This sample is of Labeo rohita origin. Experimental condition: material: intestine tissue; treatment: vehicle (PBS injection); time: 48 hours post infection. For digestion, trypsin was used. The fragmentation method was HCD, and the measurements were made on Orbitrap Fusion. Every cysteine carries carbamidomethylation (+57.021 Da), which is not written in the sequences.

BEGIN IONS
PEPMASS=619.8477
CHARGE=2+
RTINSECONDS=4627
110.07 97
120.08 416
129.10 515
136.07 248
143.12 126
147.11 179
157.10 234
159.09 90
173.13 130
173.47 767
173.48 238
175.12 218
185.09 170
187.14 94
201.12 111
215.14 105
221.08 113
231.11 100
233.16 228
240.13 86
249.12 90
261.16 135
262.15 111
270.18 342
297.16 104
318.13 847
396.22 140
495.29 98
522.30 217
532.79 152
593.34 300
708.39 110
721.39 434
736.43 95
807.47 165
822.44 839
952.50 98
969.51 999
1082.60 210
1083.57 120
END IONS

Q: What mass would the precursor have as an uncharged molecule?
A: Computed: 1237.681 Da. Method: (m/z − 1.00728) × 2.

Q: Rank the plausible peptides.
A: {"GVIFTQAFLSR": "very strong"}

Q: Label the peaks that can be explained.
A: [(175.12, "y1"), (262.15, "y2"), (522.30, "y4"), (593.34, "y5"), (721.39, "y6"), (822.44, "y7"), (969.51, "y8"), (1082.60, "y9"), (157.10, "b2"), (270.18, "b3"), (532.79, "y9-H2O(2+)"), (129.10, "a2"), (173.13, "LS-CO internal"), (201.12, "LS internal"), (233.16, "IF-CO internal"), (249.12, "FT internal"), (261.16, "IF internal"), (120.08, "imm(F)")]
Looks chimeric with: VPQAVLQALPSD, charge 2, m/z 619.34; its peaks: y2 221.08, y3 318.13, b4 396.22, b5 495.29, b7 736.43, b8 807.47